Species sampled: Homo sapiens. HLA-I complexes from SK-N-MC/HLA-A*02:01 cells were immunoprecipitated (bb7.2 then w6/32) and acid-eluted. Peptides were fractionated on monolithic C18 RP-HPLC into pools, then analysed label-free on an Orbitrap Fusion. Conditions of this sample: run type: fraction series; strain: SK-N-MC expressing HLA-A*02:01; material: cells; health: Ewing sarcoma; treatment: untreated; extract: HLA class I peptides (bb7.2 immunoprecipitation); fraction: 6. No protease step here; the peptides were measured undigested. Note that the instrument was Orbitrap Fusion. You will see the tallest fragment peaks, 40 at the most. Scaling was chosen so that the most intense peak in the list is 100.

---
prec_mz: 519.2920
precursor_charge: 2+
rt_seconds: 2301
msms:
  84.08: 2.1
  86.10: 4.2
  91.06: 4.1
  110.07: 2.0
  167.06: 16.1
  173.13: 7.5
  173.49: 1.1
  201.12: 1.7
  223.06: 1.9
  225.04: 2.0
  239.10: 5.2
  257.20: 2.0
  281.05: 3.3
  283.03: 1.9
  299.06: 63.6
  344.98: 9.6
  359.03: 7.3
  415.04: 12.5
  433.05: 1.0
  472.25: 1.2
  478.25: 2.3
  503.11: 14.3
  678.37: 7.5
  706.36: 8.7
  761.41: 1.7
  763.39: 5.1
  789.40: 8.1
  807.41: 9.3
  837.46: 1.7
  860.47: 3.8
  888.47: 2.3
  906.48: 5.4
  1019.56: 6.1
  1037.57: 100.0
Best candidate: SLDRPHTVL [99%]
PTMs: none | Chemical formula: C45H76N14O14 | Calculated monoisotopic mass: 1036.5665 Da | Mass error: +2.8 ppm | Intensity explained: 49% | Cleavages seen: 5 of 8 | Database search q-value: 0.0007 | Protein: Transducin beta-like protein 3 (TBL3, Q12788) | Residues: 675-683 | Order not shown by the fragments: S1-L2, D3-R4, P5-H6
Annotation:
* 1037.57 = p
* 807.41 = b7
* 706.36 = b6
* 789.40 = b7-H2O
* 173.13 = a2
* 678.37 = a6
* 906.48 = b8
* 86.10 = imm L/I
* 888.47 = b8-H2O
* 110.07 = imm H
* 201.12 = b2
* 837.46 = y7
* 472.25 = b4